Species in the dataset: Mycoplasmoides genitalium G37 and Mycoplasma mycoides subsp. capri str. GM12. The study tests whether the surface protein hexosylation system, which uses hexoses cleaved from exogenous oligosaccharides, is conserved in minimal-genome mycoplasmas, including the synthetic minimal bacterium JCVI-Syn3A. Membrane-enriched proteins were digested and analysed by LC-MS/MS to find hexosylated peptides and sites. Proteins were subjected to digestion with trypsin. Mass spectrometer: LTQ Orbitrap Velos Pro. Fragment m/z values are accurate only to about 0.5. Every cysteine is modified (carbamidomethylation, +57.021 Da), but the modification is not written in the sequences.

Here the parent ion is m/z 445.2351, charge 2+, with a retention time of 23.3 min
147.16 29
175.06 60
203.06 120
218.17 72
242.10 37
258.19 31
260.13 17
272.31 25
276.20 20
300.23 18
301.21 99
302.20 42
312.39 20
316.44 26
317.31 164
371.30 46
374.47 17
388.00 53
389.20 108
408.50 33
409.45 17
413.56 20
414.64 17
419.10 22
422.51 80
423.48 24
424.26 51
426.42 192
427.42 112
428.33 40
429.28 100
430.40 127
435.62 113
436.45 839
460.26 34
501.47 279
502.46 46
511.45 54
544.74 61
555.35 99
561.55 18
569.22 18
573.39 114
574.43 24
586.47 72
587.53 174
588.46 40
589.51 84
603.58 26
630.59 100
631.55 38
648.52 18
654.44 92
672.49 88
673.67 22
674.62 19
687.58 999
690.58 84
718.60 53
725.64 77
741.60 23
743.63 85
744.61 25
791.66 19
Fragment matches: 147.16 (y1+), 218.17 (y2+), 317.31 (y3+), 430.40 (y4+), 501.47 (y5+), 630.59 (y6+), 687.58 (y7+), 388.00 (y8++), 203.06 (b2+), 389.20 (b4+), 460.26 (b5+), 573.39 (b6+), 672.49 (b7+), 743.63 (b8+), 242.10 (b3-H2O+), 371.30 (b4-H2O+), 555.35 (b6-H2O+), 654.44 (b7-H2O+), 175.06 (a2+), 436.45 (precursor-H2O++), 502.46 (y5+ isotope), 574.43 (b6+ isotope), 631.55 (y6+ isotope), 673.67 (b7+ isotope), 744.61 (b8+ isotope)
Proposed peptides:
#1 DSGEAIVAK - firm, 99%
Calculated mass: 888.4553 Da
Precursor error: +0.4 ppm
Share of listed intensity explained: 65%
Backbone bonds with an ion: 8 of 8
Order taken from the database: none